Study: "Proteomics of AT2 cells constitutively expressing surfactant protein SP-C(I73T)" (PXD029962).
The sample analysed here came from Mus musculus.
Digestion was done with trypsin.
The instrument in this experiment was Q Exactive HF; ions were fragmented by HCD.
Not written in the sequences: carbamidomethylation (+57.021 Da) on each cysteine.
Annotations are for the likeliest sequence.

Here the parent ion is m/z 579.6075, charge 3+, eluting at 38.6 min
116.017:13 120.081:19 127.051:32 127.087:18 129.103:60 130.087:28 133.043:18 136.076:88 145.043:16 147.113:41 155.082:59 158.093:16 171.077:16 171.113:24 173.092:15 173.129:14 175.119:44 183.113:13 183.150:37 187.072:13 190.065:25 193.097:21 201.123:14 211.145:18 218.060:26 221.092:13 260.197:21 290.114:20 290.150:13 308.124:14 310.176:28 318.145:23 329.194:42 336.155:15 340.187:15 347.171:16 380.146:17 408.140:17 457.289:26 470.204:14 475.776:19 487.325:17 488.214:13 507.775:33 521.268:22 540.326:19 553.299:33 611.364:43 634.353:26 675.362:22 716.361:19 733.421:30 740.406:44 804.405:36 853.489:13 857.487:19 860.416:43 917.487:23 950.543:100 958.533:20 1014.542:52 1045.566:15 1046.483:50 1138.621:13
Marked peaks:
175.119,y1 +R
329.194,y3 +GP
457.289,y4 +K
675.362,y6 +AM[+15.9949]
804.405,y7 +E
917.487,y8 +L
1014.542,y9 +P
507.775,y9²⁺
218.060,b2 +CG
158.093,y1-NH3
540.326,y5-CH4SO
611.364,y6-CH4SO
740.406,y7-CH4SO
853.489,y8-CH4SO
950.543,y9-CH4SO
475.776,y9-CH4SO²⁺
1138.621,y11-CH4SO
133.043,a1
190.065,a2
290.114,int. GYS-H2O
308.124,int. GYS
318.145,int. PGY
340.187,int. PLE
136.076,immonium Y
Candidate peptides:
1. CGPGYSTPLEAM[+15.9949]KGPR (firm, 99%)
Modified residues: oxidation on M12
Formula: C73H117N21O24S2
Calculated mass: 1735.8022 Da
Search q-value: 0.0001
Taxon: Mus musculus
Precursor neutral mass: 1735.801 Da
Order not shown by the fragments: C1-G2, P3-T7, A11-M12, G14-P15
Likely co-fragmented peptide: LSTNQQNILK (2+), giving y1 147.113, b2 201.123, y2 260.197, y4 487.325, y7 857.487, y8 958.533, y9 1045.566